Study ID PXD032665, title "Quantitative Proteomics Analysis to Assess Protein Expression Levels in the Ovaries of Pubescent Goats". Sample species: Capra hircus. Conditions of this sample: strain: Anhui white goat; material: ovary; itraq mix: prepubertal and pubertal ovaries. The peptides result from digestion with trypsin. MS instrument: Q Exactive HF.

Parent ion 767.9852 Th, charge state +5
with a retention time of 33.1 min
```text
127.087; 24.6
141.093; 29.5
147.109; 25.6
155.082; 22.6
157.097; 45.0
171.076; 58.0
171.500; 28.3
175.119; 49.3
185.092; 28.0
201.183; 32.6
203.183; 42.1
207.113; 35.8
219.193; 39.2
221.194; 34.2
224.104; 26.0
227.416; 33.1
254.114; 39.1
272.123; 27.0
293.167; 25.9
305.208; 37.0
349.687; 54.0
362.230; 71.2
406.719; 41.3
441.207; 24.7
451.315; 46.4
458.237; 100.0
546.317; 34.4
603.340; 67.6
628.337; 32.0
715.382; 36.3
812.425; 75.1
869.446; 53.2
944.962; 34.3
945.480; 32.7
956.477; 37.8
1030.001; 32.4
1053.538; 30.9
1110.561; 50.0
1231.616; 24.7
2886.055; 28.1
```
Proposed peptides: {"[iTRAQ8plex]-GPSGP[Oxidation]P[Oxidation]GPDGNK[iTRAQ8plex]GEP[Oxidation]GVVGAP[Oxidation]GTAGPSGPSGLPGER": 0.15, "[iTRAQ8plex]-GPSGPP[Oxidation]GP[Oxidation]DGNK[iTRAQ8plex]GEP[Oxidation]GVVGAP[Oxidation]GTAGPSGPSGLPGER": 0.15, "another sequence or form": 0.70}
Same sequence; the site is what is uncertain.
Fragment annotation, assuming the first:
```text
127.087; 24.6 = internal GP-CO
141.093; 29.5 = ?
147.109; 25.6 = ?
155.082; 22.6 = internal GP
157.097; 45.0 = internal GV
171.076; 58.0 = internal GP[Oxidation]
171.500; 28.3 = ?
175.119; 49.3 = y1
185.092; 28.0 = internal PS
201.183; 32.6 = ?
203.183; 42.1 = ?
207.113; 35.8 = ?
219.193; 39.2 = ?
221.194; 34.2 = ?
224.104; 26.0 = ?
227.416; 33.1 = ?
254.114; 39.1 = internal P[Oxidation]GT-H2O
272.123; 27.0 = internal P[Oxidation]GT
293.167; 25.9 = ?
305.208; 37.0 = ?
349.687; 54.0 = ?
362.230; 71.2 = b1
406.719; 41.3 = y8++
441.207; 24.7 = y4-NH3
451.315; 46.4 = ?
458.237; 100.0 = y4
546.317; 34.4 = b3
603.340; 67.6 = b4
628.337; 32.0 = y6
715.382; 36.3 = y7
812.425; 75.1 = y8
869.446; 53.2 = y9
944.962; 34.3 = ?
945.480; 32.7 = ?
956.477; 37.8 = y10
1030.001; 32.4 = ?
1053.538; 30.9 = y11
1110.561; 50.0 = y12
1231.616; 24.7 = ?
2886.055; 28.1 = ?
```